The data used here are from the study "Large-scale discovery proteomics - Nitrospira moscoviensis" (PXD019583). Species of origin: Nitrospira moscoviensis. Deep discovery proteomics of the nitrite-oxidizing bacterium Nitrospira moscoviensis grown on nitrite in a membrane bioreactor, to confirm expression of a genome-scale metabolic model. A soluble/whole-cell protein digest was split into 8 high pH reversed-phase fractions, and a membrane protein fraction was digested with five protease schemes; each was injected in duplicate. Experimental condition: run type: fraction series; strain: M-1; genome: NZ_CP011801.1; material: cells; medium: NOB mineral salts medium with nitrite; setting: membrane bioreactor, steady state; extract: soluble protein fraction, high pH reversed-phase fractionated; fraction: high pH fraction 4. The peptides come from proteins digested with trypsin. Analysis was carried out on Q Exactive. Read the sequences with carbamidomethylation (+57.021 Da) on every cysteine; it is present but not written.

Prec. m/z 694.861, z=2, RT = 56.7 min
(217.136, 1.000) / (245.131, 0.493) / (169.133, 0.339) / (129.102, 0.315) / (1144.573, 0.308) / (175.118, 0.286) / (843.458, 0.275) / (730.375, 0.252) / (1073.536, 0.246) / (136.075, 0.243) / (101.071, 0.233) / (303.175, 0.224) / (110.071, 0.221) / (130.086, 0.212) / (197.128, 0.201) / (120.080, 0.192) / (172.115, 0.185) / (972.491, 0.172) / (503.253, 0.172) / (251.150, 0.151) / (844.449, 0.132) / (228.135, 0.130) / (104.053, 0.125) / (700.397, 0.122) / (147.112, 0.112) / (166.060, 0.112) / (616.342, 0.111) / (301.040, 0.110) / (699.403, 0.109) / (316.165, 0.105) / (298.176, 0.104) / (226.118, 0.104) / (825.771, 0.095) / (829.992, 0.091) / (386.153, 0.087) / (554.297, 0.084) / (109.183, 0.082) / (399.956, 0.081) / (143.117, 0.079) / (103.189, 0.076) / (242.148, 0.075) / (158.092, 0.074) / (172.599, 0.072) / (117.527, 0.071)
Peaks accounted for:
175.118: y1 +R
303.175: y2 +Q
503.253: y4 +AE
616.342: y5 +L
730.375: y6 +N
843.458: y7 +L
972.491: y8 +E
1073.536: y9 +T
1144.573: y10 +A
245.131: b2 +ML
316.165: b3 +A
158.092: y1-NH3
217.136: a2
101.071: imm(Q)
104.053: imm(M)
Possible peptides:
1. MLATELNLAEQR (prob. 99%)
Elemental formula: C58H101N17O20S
Intensity explained: 51%
Bonds covered: 9 of 11
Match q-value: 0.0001
Protein: histidine kinase (NITMOv2_3271, A0A0K2GFN3)
Organism: Nitrospira moscoviensis
Measured neutral mass: 1387.707 Da
Residues the ladder does not order: M1-L2, A9-E10